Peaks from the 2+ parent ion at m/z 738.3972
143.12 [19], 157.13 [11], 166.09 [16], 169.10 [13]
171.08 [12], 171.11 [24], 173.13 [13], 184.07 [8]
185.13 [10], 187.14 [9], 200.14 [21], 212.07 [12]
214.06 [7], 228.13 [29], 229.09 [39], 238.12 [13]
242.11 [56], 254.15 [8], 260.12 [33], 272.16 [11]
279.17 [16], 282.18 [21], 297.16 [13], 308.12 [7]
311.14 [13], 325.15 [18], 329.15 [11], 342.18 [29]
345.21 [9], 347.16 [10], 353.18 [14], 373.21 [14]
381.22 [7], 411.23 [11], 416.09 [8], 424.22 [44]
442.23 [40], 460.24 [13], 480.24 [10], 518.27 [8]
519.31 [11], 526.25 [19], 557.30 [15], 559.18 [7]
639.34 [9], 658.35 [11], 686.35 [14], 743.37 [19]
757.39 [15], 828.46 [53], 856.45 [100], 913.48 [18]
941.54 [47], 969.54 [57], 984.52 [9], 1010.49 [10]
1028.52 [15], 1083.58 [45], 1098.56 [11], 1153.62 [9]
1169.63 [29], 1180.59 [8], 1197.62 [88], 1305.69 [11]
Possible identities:
1. VATEREGIINNLF, probability 99%
Elemental formula: C65H106N18O21 | Error: +1.3 ppm | Cleavages seen: 10 of 12 | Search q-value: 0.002
Assigned peaks: 166.09 y1 | 279.17 y2 | 1305.69 y11 | 171.11 b2 | 272.16 b3 | 557.30 b5 | 686.35 b6 | 743.37 b7 | 856.45 b8 | 969.54 b9 | 1083.58 b10 | 1197.62 b11 | 254.15 b3-H2O | 1180.59 b11-NH3 | 143.12 a2 | 658.35 a6 | 828.46 a8 | 941.54 a9 | 1169.63 a11 | 342.18 int(INN)

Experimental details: The biological material was derived from Caenorhabditis elegans. Conditions of this sample: strain: syp-4::ha(ie29); gfp::cosa-1(meIs8); genotype: HA-tagged SYP-4, GFP-tagged COSA-1; material: meiotic nuclei from germline; time: young adult (48 hours after L1); medium: peptone-enriched nematode growth medium with E. coli OP50; treatment: bait: anti-HA antibody (SYP-4::HA); extract: anti-HA immunoprecipitation, in-gel digestion. The digestion used chymotrypsin.